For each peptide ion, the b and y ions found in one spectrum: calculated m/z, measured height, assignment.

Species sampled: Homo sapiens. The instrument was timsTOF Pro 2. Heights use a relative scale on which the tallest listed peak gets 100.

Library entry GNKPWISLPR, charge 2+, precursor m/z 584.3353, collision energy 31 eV
385.256	10	y3
397.219	18	b4
472.288	19	y4
583.299	14	b5
585.372	8	y5
696.383	11	b6
771.451	13	y6
868.504	100	y7
896.499	11	b8

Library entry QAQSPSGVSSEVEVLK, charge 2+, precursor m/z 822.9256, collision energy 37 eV
260.197	68	y2
328.162	66	b3
415.194	86	b4
488.308	65	y4
512.246	46	b5
656.300	22	b7
716.419	32	y6
755.368	42	b8
803.451	55	y7
842.400	63	b9
890.483	100	y8
989.551	43	y9
1046.573	40	y10
1133.605	67	y11
1157.543	25	b12
1230.658	56	y12
1286.586	10	b13
1317.690	44	y13
1385.654	23	b14
1445.748	22	y14
1498.738	45	b15

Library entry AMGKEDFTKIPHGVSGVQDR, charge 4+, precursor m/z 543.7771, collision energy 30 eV
259.140	39	y4^2+
290.146	25	y2
388.201	16	b4
418.204	24	y3
440.697	28	b8^2+
477.741	44	y9^2+
517.244	10	b5
517.273	24	y4
526.268	44	y10^2+
561.287	28	b10^2+
574.294	49	y5
582.810	38	y11^2+
632.271	19	b6
646.857	51	y12^2+
661.326	100	y6
678.342	31	b12^2+
697.381	18	y13^2+
706.853	21	b13^2+
756.387	25	b14^2+
760.395	30	y7
770.915	15	y14^2+
779.339	22	b7
817.416	44	y8
828.414	32	b16^2+
828.429	31	y15^2+
880.387	21	b8
892.950	24	y16^2+
954.475	17	y9
985.508	36	y18^2+
1008.482	12	b9
1051.528	43	y10
1164.612	18	y11
1292.707	10	y12